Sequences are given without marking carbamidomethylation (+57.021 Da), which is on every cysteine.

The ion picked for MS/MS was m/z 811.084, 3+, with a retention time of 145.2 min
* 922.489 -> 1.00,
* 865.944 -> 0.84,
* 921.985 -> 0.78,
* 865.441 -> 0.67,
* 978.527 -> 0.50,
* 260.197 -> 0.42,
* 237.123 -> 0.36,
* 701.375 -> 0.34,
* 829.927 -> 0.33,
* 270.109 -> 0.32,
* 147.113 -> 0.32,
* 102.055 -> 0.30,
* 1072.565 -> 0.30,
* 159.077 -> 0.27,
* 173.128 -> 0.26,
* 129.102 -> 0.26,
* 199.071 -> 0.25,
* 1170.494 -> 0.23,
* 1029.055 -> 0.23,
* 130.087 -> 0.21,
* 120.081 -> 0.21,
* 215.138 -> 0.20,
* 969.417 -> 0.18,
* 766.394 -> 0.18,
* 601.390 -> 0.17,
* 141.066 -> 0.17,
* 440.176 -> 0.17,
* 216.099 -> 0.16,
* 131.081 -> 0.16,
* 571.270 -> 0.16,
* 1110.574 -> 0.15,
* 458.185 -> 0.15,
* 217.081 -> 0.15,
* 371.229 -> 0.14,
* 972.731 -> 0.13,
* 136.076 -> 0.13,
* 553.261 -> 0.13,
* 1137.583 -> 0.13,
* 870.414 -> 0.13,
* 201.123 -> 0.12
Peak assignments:
y1 +K	147.113
y2 +L	260.197
y5 +VIE	601.390
y12^2+	701.375
y14^2+ +QE	829.927
y15^2+ +A	865.441
y16^2+ +L	921.985
y17^2+ +L	978.527
y18^2+ +T	1029.055
y19^2+ +S	1072.565
b2 +AS	159.077
y1-18	129.102
y1-17	130.087
y3-18	371.229
b2-18	141.066
b3-18	270.109
b5-18	458.185
b6-18	571.270
a2	131.081
int(SE-18)	199.071
int(TL)	215.138
int(SE)	217.081
immonium E	102.055
y15^2+ M+1	865.944
y16^2+ M+1	922.489
Call: ASESTLLAQEPREMTADVIELK
Estimated confidence: 99%
Runners-up: none
Elemental formula: C103H175N27O38S
Calculated mass: 2430.2312 Da
Bonds covered: 11 of 21
From protein: Isoleucine--tRNA ligase, mitochondrial (IARS2, Q9NSE4)
Species: Homo sapiens
Residues the ladder does not order: A1-S2, Q9-E10, P11-D17, V18-E20

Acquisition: Organism: Homo sapiens. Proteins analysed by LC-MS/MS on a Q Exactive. The sample: method: Q Exactive, LC-MS/MS. How were the ions fragmented? By HCD.